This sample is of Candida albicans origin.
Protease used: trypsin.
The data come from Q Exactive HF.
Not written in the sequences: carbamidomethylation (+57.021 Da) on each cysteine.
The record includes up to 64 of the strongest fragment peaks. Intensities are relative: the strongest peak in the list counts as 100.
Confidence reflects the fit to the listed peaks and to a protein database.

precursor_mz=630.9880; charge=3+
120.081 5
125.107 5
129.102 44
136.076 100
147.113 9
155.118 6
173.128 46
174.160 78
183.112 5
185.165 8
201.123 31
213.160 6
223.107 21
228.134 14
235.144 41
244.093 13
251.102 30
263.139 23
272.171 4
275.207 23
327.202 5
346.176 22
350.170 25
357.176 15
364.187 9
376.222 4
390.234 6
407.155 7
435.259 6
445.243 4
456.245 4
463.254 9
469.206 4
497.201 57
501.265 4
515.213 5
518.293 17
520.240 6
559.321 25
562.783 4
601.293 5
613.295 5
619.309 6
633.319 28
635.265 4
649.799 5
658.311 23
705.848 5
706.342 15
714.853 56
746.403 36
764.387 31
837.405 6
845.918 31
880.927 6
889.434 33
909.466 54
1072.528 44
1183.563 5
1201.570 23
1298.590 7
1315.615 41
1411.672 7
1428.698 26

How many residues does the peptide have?
15 residues long.

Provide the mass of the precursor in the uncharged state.
1889.942 Da, found by subtracting 1.00728 from the m/z and multiplying the difference by 3.

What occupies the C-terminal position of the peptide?
The residue is lysine (K).

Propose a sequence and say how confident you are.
{"LSYVLNEYYLDQDKK": "firm"}

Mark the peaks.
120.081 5 unknown
125.107 5 unknown
129.102 44 y1-H2O
136.076 100 imm(Y)
147.113 9 y1
155.118 6 unknown
173.128 46 a2
174.160 78 unknown
183.112 5 b2-H2O
185.165 8 int VL-CO
201.123 31 b2
213.160 6 int VL
223.107 21 int SY-CO
228.134 14 int LN
235.144 41 int YV-CO
244.093 13 int NE
251.102 30 int SY
263.139 23 int YV
272.171 4 unknown
275.207 23 y2
327.202 5 int VLN
346.176 22 b3-H2O
350.170 25 int SYV
357.176 15 int LNE
364.187 9 b3
376.222 4 int YVL
390.234 6 y3
407.155 7 int NEY
435.259 6 a4
445.243 4 b4-H2O
456.245 4 int VLNE
463.254 9 b4
469.206 4 unknown
497.201 57 unknown
501.265 4 y4-NH3
515.213 5 unknown
518.293 17 y4
520.240 6 int LNEY
559.321 25 unknown
562.783 4 unknown
601.293 5 y9^2
613.295 5 unknown
619.309 6 unknown
633.319 28 y5
635.265 4 unknown
649.799 5 y10-NH3^2
658.311 23 y10^2
705.848 5 y11-H2O^2
706.342 15 y11-NH3^2
714.853 56 y11^2
746.403 36 y6
764.387 31 y12^2
837.405 6 y13-NH3^2
845.918 31 y13^2
880.927 6 y14-NH3^2
889.434 33 y14^2
909.466 54 y7
1072.528 44 y8
1183.563 5 y9-H2O
1201.570 23 y9
1298.590 7 y10-NH3
1315.615 41 y10
1411.672 7 y11-NH3
1428.698 26 y11

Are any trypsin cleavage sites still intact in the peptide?
1, after K14.

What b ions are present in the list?
b2, b3 and b4.

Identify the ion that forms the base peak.
The peak at m/z 136.076 belongs to imm(Y), i.e. the immonium ion of tyrosine.

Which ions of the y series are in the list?
y1, y2, y3, y4, y5, y6, y7, y8, y9, y10, y11, y12, y13 and y14.